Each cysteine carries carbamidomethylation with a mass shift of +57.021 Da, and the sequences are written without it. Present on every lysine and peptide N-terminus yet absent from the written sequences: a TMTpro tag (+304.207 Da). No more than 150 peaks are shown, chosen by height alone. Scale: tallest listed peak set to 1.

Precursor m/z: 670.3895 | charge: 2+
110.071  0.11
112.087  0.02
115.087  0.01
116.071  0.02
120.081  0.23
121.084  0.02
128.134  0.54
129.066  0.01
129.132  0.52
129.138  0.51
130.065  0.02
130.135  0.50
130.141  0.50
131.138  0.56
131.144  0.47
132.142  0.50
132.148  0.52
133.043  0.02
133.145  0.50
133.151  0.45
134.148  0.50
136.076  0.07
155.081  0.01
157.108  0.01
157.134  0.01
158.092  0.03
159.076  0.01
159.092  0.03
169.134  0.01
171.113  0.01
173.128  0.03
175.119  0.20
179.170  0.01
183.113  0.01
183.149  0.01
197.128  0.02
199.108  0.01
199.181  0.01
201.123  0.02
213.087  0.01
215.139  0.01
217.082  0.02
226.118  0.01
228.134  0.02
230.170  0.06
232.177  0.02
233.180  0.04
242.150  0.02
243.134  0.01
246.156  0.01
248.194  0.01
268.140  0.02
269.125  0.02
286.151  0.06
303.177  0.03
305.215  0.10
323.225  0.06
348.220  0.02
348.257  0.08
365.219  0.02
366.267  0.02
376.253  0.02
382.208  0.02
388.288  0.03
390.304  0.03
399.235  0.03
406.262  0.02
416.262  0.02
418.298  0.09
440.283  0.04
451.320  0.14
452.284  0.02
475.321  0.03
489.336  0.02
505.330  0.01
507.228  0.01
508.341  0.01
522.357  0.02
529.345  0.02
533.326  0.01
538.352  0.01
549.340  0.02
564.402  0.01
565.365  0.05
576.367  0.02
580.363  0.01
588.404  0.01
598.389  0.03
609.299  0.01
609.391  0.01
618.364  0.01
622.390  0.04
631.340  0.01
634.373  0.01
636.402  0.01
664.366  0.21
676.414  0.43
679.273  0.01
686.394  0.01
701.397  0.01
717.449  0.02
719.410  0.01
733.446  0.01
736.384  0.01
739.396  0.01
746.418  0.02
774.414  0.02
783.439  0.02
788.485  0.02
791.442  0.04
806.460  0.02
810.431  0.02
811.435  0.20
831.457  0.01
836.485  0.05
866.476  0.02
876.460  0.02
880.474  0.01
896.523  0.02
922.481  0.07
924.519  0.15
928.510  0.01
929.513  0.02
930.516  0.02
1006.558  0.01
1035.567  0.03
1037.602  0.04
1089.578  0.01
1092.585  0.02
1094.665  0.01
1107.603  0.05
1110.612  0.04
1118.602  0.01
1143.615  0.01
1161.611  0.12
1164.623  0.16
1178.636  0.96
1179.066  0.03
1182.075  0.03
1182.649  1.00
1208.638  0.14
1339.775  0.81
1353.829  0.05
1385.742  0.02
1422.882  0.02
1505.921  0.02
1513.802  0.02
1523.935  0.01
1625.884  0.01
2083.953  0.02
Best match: LMDFLLQR
ID confidence: 99%
Modified residues: only the fixed ones | Calculated mass: 1338.7654 Da | Explained intensity: 65% | Backbone bonds with an ion: 7 of 7 | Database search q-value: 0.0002 | Taxon: Rattus norvegicus | Neutral mass: 1338.764 Da
Peak identities: p = 1339.78, tag reporter = 131.14, tag reporter = 128.13, tag reporter = 132.15, tag reporter = 129.13, tag reporter = 129.14, tag reporter = 130.14, tag reporter = 133.15, tag reporter = 130.14, tag reporter = 134.15, tag reporter = 132.14, tag reporter = 131.14, tag reporter = 133.15, y5 = 676.41, immonium F = 120.08, b3 = 664.37, y1 = 175.12, b4 = 811.44, b5 = 924.52, tag ion = 305.22, b1 = 418.30, y7 = 922.48, y2-NH3 = 286.15, b6 = 1037.60, y6 = 791.44, a1 = 390.30, y1-NH3 = 158.09, y2 = 303.18, y3-NH3 = 399.24, b2 = 549.34, immonium F isotope = 121.08, a4 = 783.44, immonium R-NH3 = 112.09, a5 = 896.52, y3 = 416.26, y6-NH3 = 774.41, y4 = 529.35, internal MDFL = 507.23, y1-H2O = 157.11

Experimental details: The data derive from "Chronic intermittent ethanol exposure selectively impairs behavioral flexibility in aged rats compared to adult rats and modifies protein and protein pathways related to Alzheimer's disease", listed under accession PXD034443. Sample species: Rattus norvegicus. Experimental condition: material: hippocampus; time: aged (70 weeks old at start); tmt mix: ethanol gavage and water gavage rats; fraction: 24. Cleaved with trypsin. What were the spectra measured on? Q Exactive HF.